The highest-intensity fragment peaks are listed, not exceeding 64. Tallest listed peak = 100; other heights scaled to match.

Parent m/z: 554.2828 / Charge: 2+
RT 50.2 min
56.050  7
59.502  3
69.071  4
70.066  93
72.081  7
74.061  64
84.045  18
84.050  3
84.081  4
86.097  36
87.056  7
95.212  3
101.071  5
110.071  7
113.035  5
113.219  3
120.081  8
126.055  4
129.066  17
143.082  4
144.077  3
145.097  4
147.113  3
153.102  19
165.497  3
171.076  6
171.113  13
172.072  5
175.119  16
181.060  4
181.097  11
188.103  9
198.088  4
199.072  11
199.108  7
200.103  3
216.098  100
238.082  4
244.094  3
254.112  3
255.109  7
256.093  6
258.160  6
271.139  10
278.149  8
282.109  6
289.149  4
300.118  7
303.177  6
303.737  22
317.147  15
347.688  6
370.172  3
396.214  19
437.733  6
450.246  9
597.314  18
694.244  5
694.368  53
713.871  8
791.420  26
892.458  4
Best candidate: TNTPPFFQR (very strong, 99%)
Modifications: none | Molecular formula: C51H74N14O14 | Theoretical neutral mass: 1106.5509 Da | Precursor error: +0.1 ppm | Cleavages seen: 7 of 8 | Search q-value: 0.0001 | Source protein: Cell shape-determining protein MreC (mreC, A0A3F3H172) | Measured neutral mass: 1106.551 Da | Residues whose order the peaks leave open: T1-N2
Fragment matches: 175.119: y1, 303.177: y2, 450.246: y3, 597.314: y4, 694.368: y5, 347.688: y5²⁺, 791.420: y6, 396.214: y6²⁺, 892.458: y7, 216.098: b2, 317.147: b3, 437.733: y7-H2O²⁺, 198.088: b2-H2O, 199.072: b2-NH3, 300.118: b3-NH3, 74.061: a1, 188.103: a2, 289.149: a3, 171.113: internal TP-CO, 181.097: internal TP-H2O, 199.108: internal TP, 70.066: Imm-P, 84.045: Imm-Q-NH3, 87.056: Imm-N, 101.071: Imm-Q, 120.081: Imm-F

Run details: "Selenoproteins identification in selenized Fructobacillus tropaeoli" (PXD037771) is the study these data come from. The sample was sourced from Fructobacillus tropaeoli. Sample conditions: strain: CRL 2034; material: cell-free extract; medium: MRSf; time: 24 h growth; extract: size-exclusion chromatography selenium peak fraction, trypsin digest. Protease for the digest: trypsin. Instrument used: Q Exactive HF. Fragmentation used: HCD.